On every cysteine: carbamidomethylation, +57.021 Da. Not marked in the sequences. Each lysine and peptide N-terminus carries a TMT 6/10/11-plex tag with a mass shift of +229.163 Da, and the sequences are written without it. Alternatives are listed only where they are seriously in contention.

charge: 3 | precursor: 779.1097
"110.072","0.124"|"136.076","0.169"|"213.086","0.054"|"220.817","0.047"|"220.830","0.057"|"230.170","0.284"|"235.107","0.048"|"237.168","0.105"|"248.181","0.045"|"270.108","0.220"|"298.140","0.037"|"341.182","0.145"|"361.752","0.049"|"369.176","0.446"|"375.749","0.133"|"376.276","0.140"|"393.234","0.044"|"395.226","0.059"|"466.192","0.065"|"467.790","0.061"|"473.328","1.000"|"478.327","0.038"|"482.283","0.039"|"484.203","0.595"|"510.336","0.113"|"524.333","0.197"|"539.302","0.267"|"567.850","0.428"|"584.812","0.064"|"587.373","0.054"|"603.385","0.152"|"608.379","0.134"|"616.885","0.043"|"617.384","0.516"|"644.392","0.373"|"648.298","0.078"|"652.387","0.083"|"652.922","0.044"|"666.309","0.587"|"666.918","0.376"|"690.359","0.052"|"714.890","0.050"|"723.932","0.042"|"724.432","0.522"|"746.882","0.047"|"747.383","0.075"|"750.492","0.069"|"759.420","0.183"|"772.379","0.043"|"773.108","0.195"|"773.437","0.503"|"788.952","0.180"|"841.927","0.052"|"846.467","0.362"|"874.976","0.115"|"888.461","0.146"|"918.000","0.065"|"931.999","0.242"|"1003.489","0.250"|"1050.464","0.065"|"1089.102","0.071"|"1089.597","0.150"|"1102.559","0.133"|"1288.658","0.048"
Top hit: YKPSISVVDEDGNPK
Estimated confidence: very high
Modifications: only the fixed ones
Molecular formula: C96[13C]12H174N21[15N]3O32
Precursor error: +1.4 ppm
Intensity explained: 62%
Protein match: DNA-directed RNA polymerase subunit beta' (rpoC, A0A6P1ZI03)
Organism: Oceanidesulfovibrio marinus
Observed mass: 2334.307 Da
Identified fragments: 136.076 immonium Y; 230.170 cleaved tag; 237.168 y2++; 375.749 b2++; 376.276 y1; 393.234 b1; 467.790 b4++; 473.328 y2; 524.333 b5++; 567.850 b6++; 587.373 y3; 608.379 b7-H2O++; 617.384 b7++; 644.392 y4; 666.918 b8++; 724.432 b9++; 750.492 b2; 759.420 y5; 773.108 prec-H2O+++; 773.437 prec-NH3+++; 788.952 b10++; 846.467 b11++; 874.976 b12++; 888.461 y6; 931.999 b13++; 1003.489 y7; 1102.559 y8; 1288.658 y10

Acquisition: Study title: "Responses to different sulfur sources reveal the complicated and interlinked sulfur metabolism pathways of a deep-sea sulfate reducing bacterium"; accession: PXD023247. Biological source: Oceanidesulfovibrio marinus. Experimental condition: run type: fraction series; strain: CS1; material: cells. Enzyme: trypsin. The instrument was Q Exactive Plus, and the fragmentation method was HCD.